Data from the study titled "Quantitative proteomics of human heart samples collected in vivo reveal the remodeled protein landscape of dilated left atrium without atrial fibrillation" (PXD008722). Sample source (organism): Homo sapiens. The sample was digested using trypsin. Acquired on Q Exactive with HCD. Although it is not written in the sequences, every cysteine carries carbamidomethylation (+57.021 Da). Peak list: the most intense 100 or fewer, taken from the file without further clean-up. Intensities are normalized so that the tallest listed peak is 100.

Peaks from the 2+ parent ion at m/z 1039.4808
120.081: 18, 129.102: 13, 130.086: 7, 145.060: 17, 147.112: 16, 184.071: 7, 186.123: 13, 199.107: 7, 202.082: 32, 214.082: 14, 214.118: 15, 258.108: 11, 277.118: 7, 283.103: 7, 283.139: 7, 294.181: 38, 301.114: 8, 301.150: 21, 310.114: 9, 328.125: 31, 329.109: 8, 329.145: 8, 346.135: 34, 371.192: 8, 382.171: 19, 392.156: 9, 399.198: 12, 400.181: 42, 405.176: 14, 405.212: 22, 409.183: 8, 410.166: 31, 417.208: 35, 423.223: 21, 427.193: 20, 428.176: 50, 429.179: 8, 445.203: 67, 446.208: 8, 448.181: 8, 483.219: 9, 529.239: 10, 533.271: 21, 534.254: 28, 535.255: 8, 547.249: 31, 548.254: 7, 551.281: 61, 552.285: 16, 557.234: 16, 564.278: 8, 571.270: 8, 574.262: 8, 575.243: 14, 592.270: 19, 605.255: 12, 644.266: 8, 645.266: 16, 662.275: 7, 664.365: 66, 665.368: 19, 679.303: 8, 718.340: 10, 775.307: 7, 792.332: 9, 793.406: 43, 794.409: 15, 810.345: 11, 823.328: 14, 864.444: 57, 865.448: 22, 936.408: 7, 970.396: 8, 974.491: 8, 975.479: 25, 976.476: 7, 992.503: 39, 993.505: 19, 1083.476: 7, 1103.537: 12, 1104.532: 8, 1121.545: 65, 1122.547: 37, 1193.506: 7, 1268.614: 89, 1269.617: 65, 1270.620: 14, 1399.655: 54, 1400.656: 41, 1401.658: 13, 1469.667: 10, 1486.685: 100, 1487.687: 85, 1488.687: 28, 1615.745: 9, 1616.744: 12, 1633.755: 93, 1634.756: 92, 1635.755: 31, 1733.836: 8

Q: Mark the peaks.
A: 1486.685 y12, 1633.755 y13, 1634.756 y13 iso1, 1268.614 y10, 1487.687 y12 iso1, 445.203 b5, 664.365 y5, 1269.617 y10 iso1, 1121.545 y9, 551.281 y4, 864.444 y7, 1399.655 y11, 428.176 b5-NH3, 793.406 y6, 1400.656 y11 iso1, 992.503 y8, 294.181 y2, 1122.547 y9 iso1, 417.208 a5, 346.135 b4, 202.082 int SN, 1635.755 y13 iso2, 328.125 b4-H2O, 1488.687 y12 iso2, 534.254 y4-NH3, 975.479 y8-NH3, 405.212 y3-H2O, 865.448 y7 iso1, 301.150 int SNV, 533.271 y4-H2O, 423.223 y3, 427.193 b5-H2O, 993.505 y8 iso1, 665.368 y5 iso1, 592.270 b6, 120.081 imm F, 145.060 b2, 552.285 y4 iso1, 147.112 y1, 794.409 y6 iso1, 214.118 int NV, 405.176 int FEQ, 214.082 b3-H2O, 1270.620 y10 iso2, 575.243 b6-NH3, 186.123 int NV-CO, 1401.658 y11 iso2, 129.102 y1-H2O, 1616.744 y13-H2O iso1, 1103.537 y9-H2O, 258.108 int EQ, 810.345 b8, 1469.667 y12-NH3, 1615.745 y13-H2O, 792.332 b8-H2O, 429.179 b5-NH3 iso1, 535.255 y4-NH3 iso1, 1104.532 y9-H2O iso1, 679.303 b7, 574.262 b6-H2O, 371.192 int Q[Deamidated]IQ, 446.208 b5 iso1, 329.109 b4-NH3, 564.278 a6, 974.491 y8-H2O, 329.145 int EQA, 130.086 y1-NH3, 283.139 int SNV-H2O, 184.071 int SN-H2O, 976.476 y8-NH3 iso1, 662.275 b7-NH3, 277.118 int FE

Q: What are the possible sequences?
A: GSSNVFSMFEQAQ[Deamidated]IQEFK - 0.99

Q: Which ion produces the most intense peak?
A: That peak, m/z 1486.685, is y12: the last 12 residues (SMFEQAQIQEFK), charge 1+.

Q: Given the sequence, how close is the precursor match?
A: Calc. m/z 1039.4804, error +0.4 ppm.

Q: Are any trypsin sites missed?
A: None were missed.